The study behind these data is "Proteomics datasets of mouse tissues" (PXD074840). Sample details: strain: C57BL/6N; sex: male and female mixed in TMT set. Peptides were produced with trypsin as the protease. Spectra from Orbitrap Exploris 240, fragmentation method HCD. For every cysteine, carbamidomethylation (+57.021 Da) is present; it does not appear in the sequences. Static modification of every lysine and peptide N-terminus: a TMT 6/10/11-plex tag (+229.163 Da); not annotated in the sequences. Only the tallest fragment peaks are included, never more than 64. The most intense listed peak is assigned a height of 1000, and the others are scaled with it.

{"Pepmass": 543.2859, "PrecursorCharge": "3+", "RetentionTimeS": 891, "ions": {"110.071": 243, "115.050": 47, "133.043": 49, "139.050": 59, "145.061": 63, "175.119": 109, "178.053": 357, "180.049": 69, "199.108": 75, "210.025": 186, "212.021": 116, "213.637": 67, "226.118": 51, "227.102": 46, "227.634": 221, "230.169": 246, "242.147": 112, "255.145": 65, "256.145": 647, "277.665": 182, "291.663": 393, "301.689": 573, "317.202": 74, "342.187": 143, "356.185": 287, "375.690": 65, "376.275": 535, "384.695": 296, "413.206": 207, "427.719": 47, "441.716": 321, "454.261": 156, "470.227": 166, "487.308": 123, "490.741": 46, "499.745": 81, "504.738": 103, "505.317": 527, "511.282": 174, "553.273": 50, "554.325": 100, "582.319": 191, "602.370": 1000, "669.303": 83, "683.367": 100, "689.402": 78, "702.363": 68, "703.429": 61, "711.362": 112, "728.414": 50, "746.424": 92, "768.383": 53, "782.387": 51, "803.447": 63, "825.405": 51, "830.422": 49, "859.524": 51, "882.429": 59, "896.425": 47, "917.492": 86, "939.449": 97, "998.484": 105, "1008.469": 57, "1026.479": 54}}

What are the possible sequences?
{"SHGAEGGGGSPEK": "99%"}

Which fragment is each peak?
ion	m/z
Imm-H	110.071
GG internal	115.050
GS internal	145.061
PE-CO internal	199.108
PE internal	227.102
b2++	227.634
whole tag	230.169
b3++	256.145
b4++	291.663
y3++	301.689
b1	317.202
b5++	356.185
b6-H2O++	375.690
y1	376.275
b6++	384.695
b7++	413.206
b8++	441.716
b2	454.261
b9++	470.227
y2-H2O	487.308
b10-H2O++	504.738
y2	505.317
b3	511.282
a4	554.325
b4	582.319
y3	602.370
a5	683.367
y4	689.402
b5	711.362
y5-H2O	728.414
y5	746.424
b6	768.383
y6	803.447
b7	825.405
b8	882.429
y8	917.492
b9	939.449
a10	998.484
b10-H2O	1008.469
b10	1026.479

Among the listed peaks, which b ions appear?
b1, b2, b3, b4, b5, b6, b7, b8, b9 and b10.

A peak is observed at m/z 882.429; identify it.
m/z 882.429 is assigned as b8, that is, the first 8 residues (SHGAEGGG), charge 1+.

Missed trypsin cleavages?
There are none.